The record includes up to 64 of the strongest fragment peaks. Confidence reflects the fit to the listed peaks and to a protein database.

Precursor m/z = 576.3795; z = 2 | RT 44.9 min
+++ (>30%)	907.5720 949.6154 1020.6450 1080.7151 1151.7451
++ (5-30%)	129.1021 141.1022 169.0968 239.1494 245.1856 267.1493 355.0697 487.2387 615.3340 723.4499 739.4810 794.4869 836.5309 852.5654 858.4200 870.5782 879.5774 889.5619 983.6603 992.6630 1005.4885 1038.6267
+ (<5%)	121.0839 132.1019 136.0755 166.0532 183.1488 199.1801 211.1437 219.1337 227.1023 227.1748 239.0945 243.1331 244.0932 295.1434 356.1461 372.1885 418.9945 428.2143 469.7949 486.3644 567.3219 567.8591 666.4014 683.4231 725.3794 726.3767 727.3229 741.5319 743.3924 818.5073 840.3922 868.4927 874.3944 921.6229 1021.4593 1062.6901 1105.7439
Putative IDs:
1. APIERVKLLL	99%
Mods: none
Elemental formula: C54H98N14O13
Monoisotopic mass: 1150.7438 Da
Mass error: +0.6 ppm
Cleavages seen: 9 of 9
Measured neutral mass: 1150.744 Da
Order not shown by the fragments: none
Ions assigned:
* 132.10 = y1
* 141.10 = a2
* 169.10 = b2
* 183.15 = internal PI-CO
* 211.14 = internal PI
* 227.17 = y2-H2O
* 243.13 = internal IE
* 245.19 = y2
* 486.36 = y4
* 567.32 = b5
* 723.45 = internal PIERVK
* 741.53 = y6
* 794.49 = b7
* 852.57 = y7-H2O
* 870.58 = y7
* 879.58 = a8
* 889.56 = b8-H2O
* 907.57 = b8
* 983.66 = y8
* 1080.72 = y9
* 1151.75 = prec
Likely also present: FFDQKPEEL (2+), giving b2 295.14, y4 487.24, y5 615.33, y6 743.39, y7 858.42, y8 1005.49, b8 1021.46

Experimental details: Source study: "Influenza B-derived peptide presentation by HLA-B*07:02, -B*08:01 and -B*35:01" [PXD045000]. Taxon: Homo sapiens. Recorded for this sample: strain: C1R.B*07:02; material: B-lymphoblastoid cells; genotype: transfected with HLA-B*07:02; treatment: uninfected; extract: HLA class I peptides immunopurified with W6/32 antibody; fraction: pool 7. Prep note: protease digestion skipped. Instrument = Q Exactive.